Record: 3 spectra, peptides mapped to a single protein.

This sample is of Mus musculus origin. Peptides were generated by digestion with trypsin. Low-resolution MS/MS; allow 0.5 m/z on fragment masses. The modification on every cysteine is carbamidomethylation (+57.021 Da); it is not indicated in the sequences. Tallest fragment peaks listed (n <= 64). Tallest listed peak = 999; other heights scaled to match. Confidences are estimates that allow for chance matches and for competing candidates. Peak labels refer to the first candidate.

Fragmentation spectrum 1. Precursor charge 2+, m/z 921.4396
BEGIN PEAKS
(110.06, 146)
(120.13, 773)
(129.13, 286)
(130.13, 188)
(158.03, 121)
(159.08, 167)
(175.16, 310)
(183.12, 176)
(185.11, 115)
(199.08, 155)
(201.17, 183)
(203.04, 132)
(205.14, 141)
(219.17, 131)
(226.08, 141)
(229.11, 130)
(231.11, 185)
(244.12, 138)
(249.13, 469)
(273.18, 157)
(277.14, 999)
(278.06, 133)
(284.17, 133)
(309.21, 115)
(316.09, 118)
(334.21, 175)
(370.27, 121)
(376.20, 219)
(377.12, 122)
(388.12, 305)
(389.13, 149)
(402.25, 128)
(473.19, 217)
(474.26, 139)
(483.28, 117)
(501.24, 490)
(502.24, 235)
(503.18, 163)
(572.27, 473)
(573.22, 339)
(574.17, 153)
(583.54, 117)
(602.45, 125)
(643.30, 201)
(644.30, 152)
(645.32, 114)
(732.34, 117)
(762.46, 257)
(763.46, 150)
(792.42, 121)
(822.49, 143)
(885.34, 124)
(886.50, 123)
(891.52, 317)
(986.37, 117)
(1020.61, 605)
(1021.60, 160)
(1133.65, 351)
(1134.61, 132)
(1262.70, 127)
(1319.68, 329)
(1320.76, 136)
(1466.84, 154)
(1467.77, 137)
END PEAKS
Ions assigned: 277.14 [b(2)], 1020.61 [y(8)], 501.24 [y(4)], 249.13 [a(2)], 1133.65 [y(9)], 1319.68 [y(11)], 891.52 [y(7)], 175.16 [y(1)], 762.46 [y(6)], 376.20 [b(3)], 1021.60 [y(8) 13C], 1466.84 [y(12)], 763.46 [y(6) 13C], 822.49 [b(7)], 1467.77 [y(12) 13C], 1320.76 [y(11) 13C], 1134.61 [y(9) 13C], 402.25 [y(3)], 1262.70 [y(10)], 602.45 [y(5)], 483.28 [y(4)-H2O]
Peptide call: FEVFGEIEECTVNLR (firm)

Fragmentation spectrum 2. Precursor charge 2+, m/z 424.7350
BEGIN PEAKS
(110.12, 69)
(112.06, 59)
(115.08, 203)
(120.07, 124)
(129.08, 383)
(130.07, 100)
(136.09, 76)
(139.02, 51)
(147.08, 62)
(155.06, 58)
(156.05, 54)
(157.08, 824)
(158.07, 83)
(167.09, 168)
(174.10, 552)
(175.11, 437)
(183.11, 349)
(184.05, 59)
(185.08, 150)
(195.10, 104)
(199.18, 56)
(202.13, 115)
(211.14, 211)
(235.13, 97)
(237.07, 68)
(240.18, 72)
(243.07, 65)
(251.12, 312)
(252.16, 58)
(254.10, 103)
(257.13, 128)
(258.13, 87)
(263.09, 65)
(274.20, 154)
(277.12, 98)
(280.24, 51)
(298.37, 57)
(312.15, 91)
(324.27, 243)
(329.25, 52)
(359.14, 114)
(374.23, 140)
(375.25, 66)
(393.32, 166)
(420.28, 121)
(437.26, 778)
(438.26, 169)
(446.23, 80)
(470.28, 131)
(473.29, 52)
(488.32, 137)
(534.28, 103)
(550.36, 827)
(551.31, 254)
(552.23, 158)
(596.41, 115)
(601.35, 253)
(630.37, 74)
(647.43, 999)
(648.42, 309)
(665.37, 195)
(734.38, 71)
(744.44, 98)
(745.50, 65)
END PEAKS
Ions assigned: 647.43 [y(5)], 550.36 [y(4)], 157.08 [y(1)-H2O], 437.26 [y(3)], 174.10 [a(2)], 648.42 [y(5) 13C], 551.31 [y(4) 13C], 324.27 [y(5)++], 438.26 [y(3) 13C], 274.20 [y(2)], 185.08 [b(2)-NH3], 257.13 [y(2)-NH3], 420.28 [y(3)-NH3], 202.13 [b(2)], 136.09 [imm. Y], 630.37 [y(5)-NH3], 734.38 [y(6)]
Peptide call: NSPLYVR (firm)

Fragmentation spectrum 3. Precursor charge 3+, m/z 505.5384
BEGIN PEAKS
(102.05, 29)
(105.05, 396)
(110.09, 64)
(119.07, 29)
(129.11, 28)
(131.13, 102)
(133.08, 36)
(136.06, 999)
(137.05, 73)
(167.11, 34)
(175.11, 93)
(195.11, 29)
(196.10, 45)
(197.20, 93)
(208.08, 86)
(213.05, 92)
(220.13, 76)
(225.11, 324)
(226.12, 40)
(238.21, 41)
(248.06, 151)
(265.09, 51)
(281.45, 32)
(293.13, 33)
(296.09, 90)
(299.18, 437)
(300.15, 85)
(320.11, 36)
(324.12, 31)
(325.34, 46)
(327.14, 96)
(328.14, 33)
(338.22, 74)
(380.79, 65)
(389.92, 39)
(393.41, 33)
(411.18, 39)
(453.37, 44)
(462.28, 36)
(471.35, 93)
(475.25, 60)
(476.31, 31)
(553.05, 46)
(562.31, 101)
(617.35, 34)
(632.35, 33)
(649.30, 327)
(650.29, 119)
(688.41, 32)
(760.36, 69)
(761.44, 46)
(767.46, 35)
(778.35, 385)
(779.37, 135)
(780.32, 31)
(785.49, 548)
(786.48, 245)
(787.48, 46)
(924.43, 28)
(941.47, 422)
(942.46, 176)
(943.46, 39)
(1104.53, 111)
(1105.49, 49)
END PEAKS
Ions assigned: 136.06 [imm. Y], 941.47 [y(7)], 778.35 [y(6)], 649.30 [y(5)], 942.46 [y(7) 13C], 248.06 [b(2)], 779.37 [y(6) 13C], 650.29 [y(5) 13C], 1104.53 [y(8)], 562.31 [y(4)], 175.11 [y(1)], 471.35 [y(7)++], 220.13 [a(2)], 338.22 [y(2)], 760.36 [y(6)-H2O], 110.09 [imm. H], 475.25 [y(3)], 1105.49 [y(8) 13C], 325.34 [y(5)++], 238.21 [y(3)++], 411.18 [b(3)], 389.92 [y(6)++], 924.43 [y(7)-NH3]
Peptide call: SCYYYESSHYR (firm)

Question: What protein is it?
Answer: Peroxisome proliferator-activated receptor gamma coactivator 1-alpha (Ppargc1a, O70343).

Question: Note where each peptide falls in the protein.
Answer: SCYYYESSHYR (598-608), NSPLYVR (614-620), FEVFGEIEECTVNLR (696-710).

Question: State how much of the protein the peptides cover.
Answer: The covered part amounts to 33 of 797 residues (4%).